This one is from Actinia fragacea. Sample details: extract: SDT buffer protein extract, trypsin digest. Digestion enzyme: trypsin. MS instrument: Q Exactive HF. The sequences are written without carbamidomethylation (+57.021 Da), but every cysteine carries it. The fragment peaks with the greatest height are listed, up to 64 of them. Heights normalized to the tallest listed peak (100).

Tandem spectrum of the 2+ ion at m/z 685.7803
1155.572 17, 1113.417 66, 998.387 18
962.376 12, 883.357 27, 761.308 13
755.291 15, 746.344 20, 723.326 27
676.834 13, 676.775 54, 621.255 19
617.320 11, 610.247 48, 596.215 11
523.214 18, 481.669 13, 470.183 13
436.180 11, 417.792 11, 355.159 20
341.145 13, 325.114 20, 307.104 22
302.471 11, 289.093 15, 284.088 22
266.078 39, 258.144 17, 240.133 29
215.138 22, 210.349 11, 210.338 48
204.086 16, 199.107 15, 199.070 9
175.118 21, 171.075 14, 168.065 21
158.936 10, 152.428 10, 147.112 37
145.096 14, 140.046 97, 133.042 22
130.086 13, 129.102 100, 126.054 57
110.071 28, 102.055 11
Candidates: {"EKDDCLSSCEK": 0.99}
PTMs: only the fixed ones
Calculated mass: 1369.5490 Da
Precursor mass error: -2.1 ppm
Bonds covered: 9 of 10
Source protein: Uncharacterized protein LOC116303303 (LOC116303303, A0A6P8INR0)
Location: 184-194
Precursor neutral mass: 1369.546 Da
Residues whose order the peaks leave open: C9-E10
Assigned peaks: 147.112 y1 | 436.180 y3 | 523.214 y4 | 610.247 y5 | 723.326 y6 | 883.357 y7 | 998.387 y8 | 1113.417 y9 | 621.255 y10^2 | 258.144 b2 | 761.308 b6 | 129.102 y1-18 | 130.086 y1-17 | 240.133 b2-18 | 355.159 b3-18 | 470.183 b4-18 | 102.055 a1 | 676.775 prec-18^2 | 133.042 imm(C(cam))